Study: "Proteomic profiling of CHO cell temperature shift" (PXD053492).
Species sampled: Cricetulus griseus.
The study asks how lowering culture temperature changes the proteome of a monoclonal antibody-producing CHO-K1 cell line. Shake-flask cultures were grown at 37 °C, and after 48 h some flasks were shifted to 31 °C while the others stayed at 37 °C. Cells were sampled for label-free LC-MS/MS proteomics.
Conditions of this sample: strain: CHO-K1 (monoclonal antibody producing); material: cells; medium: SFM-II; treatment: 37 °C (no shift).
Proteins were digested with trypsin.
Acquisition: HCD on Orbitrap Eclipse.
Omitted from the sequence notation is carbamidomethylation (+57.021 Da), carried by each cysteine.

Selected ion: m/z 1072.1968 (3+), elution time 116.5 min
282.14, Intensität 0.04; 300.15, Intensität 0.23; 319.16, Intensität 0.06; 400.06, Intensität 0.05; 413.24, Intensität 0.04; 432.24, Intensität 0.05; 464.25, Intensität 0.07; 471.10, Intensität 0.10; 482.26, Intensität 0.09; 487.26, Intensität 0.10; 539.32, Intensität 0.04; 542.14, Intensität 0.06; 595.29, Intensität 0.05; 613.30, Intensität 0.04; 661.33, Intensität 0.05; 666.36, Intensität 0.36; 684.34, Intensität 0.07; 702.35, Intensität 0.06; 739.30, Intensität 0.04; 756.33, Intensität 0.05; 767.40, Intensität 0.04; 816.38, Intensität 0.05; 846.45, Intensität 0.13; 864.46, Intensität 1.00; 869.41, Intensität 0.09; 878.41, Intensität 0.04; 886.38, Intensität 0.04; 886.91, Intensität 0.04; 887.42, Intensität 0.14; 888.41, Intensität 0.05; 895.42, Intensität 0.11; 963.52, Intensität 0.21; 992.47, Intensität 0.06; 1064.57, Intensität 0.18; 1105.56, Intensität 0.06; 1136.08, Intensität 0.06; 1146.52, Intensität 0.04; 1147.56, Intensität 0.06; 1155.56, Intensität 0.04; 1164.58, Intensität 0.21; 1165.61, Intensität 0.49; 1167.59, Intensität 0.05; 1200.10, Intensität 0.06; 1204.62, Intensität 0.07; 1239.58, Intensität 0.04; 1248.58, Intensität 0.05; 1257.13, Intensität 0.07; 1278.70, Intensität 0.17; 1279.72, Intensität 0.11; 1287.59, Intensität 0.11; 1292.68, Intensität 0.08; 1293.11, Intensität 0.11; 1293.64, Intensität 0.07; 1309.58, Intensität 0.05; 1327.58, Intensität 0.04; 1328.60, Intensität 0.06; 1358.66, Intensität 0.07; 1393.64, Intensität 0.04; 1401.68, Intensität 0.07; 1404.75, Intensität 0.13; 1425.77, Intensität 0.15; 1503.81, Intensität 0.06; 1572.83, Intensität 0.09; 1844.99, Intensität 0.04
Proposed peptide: EGLLSMANAGPNTNGSQFFITTVPTPHLDGK
Chance of being right: 0.99
Molecular formula: C141H220N38O46S; Calculated monoisotopic mass: 3213.5765 Da; Precursor mass error: -2.5 ppm; Bond coverage: 19 of 30; Measured neutral mass: 3213.569 Da; Residues the ladder does not order: E1-L3, S5-A7, P11-N12, T13-N14, G15-Q17, P26-H27, D29-K31
Peaks accounted for: 319.16: y3+ +DGK; 432.24: y4+ +L; 666.36: y6+ +PH; 767.40: y7+ +T; 864.46: y8+ +P; 963.52: y9+ +V; 482.26: y9++; 1064.57: y10+ +T; 1165.61: y11+ +T; 1278.70: y12+ +I; 1425.77: y13+ +F; 1572.83: y14+ +F; 1844.99: y17+ +GSQ; 1136.08: y21++; 1164.58: y22++ +G; 1200.10: y23++ +A; 1257.13: y24++ +N; 1401.68: y27++ +SMA; 300.15: b3+ +EGL; 413.24: b4+ +L; 702.35: b7+ +SMA; 816.38: b8+ +N; 887.42: b9+ +A; 1155.56: b12+ +GPN; 846.45: y8-H2O+; 282.14: b3-H2O+; 613.30: b6-H2O+; 684.34: b7-H2O+; 869.41: b9-H2O+; 1239.58: b13-NH3+; 661.33: int(PTPHLD)